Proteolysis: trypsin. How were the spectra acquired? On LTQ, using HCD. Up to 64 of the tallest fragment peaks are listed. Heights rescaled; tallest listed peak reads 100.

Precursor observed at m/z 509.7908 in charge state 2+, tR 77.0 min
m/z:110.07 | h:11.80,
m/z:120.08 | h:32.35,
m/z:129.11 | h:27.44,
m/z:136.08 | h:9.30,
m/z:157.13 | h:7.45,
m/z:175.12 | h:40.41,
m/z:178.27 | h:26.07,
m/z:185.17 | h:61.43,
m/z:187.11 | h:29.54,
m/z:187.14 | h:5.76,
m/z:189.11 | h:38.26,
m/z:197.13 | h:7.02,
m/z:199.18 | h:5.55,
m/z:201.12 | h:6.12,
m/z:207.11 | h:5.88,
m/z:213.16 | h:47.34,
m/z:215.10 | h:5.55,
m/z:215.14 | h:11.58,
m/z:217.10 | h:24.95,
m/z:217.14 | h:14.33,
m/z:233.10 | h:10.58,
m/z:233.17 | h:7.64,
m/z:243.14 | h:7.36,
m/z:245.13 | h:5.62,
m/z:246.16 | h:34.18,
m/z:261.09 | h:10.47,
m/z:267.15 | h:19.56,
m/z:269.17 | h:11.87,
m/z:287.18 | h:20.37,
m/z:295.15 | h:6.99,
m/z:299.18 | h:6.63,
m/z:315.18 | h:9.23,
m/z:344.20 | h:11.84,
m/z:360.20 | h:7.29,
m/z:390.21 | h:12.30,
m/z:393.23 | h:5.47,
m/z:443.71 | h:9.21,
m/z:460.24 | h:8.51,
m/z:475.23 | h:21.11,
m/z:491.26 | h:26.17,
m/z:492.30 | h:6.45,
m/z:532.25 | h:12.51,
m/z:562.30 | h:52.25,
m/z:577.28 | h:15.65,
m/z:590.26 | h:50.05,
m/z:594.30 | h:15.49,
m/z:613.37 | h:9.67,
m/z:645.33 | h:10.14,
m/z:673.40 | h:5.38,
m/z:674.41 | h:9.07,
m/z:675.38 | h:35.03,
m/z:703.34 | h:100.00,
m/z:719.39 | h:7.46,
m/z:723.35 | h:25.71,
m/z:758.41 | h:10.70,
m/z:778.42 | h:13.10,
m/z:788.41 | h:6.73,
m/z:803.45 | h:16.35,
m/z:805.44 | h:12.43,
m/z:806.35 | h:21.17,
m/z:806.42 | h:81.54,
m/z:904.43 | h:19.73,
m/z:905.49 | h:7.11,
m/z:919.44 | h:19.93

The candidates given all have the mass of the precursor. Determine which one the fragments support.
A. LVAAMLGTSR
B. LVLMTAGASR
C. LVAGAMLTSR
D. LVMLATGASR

Choice D, LVMLATGASR.

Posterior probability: 99%
Identified fragments:
- 175.12: y1
- 185.17: a2
- 213.16: b2
- 315.18: y3-H2O
- 344.20: b3
- 390.21: y4
- 491.26: y5
- 562.30: y6
- 675.38: y7
- 788.41: y8-H2O
- 806.42: y8
- 905.49: y9